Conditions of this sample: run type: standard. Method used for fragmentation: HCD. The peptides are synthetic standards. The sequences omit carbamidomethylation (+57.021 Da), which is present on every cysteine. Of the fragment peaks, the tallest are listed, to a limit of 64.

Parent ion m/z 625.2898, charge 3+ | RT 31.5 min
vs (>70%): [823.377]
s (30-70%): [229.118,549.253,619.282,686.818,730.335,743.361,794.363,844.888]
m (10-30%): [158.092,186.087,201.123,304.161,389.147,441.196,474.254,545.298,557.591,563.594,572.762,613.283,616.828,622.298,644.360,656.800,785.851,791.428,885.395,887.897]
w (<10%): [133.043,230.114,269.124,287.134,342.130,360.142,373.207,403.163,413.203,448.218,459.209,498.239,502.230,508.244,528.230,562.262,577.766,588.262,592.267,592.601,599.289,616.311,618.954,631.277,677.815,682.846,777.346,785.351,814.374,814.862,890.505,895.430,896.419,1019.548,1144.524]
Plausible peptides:
1) VECLEVETTDVTGHER, firm
PTMs: only the fixed ones
Chemical formula: C76H124N22O31S
Mass error: -2.6 ppm
Explained intensity: 61%
Backbone bonds with an ion: 10 of 15
Observed mass: 1872.848 Da
Order not shown by the fragments: T8-V11, G13-H14, E15-R16
Identified fragments: 304.16 -> y2 +ER | 498.24 -> y4 +GH | 599.29 -> y5 +T | 508.24 -> y9 2+ | 1144.52 -> y10 +E | 572.76 -> y10 2+ | 622.30 -> y11 2+ +V | 686.82 -> y12 2+ +E | 743.36 -> y13 2+ +L | 823.38 -> y14 2+ +C | 549.25 -> y14 3+ | 887.90 -> y15 2+ +E | 592.27 -> y15 3+ | 229.12 -> b2 +VE | 389.15 -> b3 +C | 502.23 -> b4 +L | 631.28 -> b5 +E | 730.34 -> b6 +V | 785.85 -> b14 2+ | 158.09 -> y1-NH3 | 287.13 -> y2-NH3 | 896.42 -> y8-H2O | 677.82 -> y12-H2O 2+ | 814.37 -> y14-H2O 2+ | 814.86 -> y14-NH3 2+ | 201.12 -> a2 | 619.28 -> p-H2O 3+ | 403.16 -> int. ECL | 459.21 -> int. EVET | 133.04 -> immonium C(cam) | 592.60 -> y15 3+ isotope